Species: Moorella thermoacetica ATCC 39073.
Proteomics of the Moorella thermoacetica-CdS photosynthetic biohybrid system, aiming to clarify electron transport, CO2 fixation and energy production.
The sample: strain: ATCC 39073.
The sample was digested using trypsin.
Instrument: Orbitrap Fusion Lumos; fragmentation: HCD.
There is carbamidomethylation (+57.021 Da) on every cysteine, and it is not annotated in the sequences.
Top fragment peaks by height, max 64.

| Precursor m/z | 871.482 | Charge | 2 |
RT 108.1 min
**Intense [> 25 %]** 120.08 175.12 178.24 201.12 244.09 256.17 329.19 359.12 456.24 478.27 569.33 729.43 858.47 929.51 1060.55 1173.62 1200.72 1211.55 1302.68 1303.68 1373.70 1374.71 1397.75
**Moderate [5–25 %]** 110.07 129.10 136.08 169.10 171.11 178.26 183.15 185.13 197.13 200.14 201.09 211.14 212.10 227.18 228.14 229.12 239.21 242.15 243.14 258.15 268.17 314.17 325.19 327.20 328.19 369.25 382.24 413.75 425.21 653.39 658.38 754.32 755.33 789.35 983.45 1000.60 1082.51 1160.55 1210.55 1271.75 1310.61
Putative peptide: AAIIAEIMAEAAEVIAR
Estimated confidence: 99%
Chemical formula: C76H132N20O24S
Share of listed intensity explained: 34%
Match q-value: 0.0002
Measured neutral mass: 1740.949 Da
Cleavage: one end was not made by the enzyme
Ion assignments:
ion	m/z
y1	175.12
y6	658.38
y7	729.43
y8	858.47
y9	929.51
y10	1060.55
y11	1173.62
y12	1302.68
y13	1373.70
b3	256.17
b4	369.25
b6	569.33
y9-H2O 2+	456.24
internal IAE	314.17
y12 iso1	1303.68
y13 iso1	1374.71